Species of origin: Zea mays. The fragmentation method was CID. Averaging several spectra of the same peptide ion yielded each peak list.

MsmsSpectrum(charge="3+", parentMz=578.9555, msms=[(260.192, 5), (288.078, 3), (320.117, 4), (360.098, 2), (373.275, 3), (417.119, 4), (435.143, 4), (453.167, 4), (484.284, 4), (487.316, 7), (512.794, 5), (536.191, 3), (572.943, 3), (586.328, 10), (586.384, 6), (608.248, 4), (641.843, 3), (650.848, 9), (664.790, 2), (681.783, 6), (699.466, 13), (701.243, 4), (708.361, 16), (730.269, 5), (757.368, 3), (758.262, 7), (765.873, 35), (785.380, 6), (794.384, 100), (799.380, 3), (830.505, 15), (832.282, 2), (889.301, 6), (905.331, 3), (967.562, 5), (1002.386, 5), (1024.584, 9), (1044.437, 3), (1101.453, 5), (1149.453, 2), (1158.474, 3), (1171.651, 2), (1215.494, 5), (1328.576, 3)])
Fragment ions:
260.19,y2
373.28,y3
487.32,y4
586.38,y5
699.47,y6
830.51,y7
967.56,y8
484.28,y8^2
1024.58,y9
512.79,y9^2
1171.65,y10
586.33,y10^2
650.85,y11^2
708.36,y12^2
765.87,y13^2
794.38,y14^2
320.12,b3
435.14,b4
905.33,b8
453.17,b8^2
1149.45,b10
681.78,b12^2
641.84,y11-18^2
785.38,y14-18^2
572.94,precursor-18^3
288.08,int(GDD)
360.10,int(DDE)
417.12,int(GDDE)
Top hit: FGDDEFGHMLVNILK
Confidence: very high
Elemental formula: C79H119N19O23S | Protein: Fructokinase-2 (FRK2, Q6XZ78) | Species: Zea mays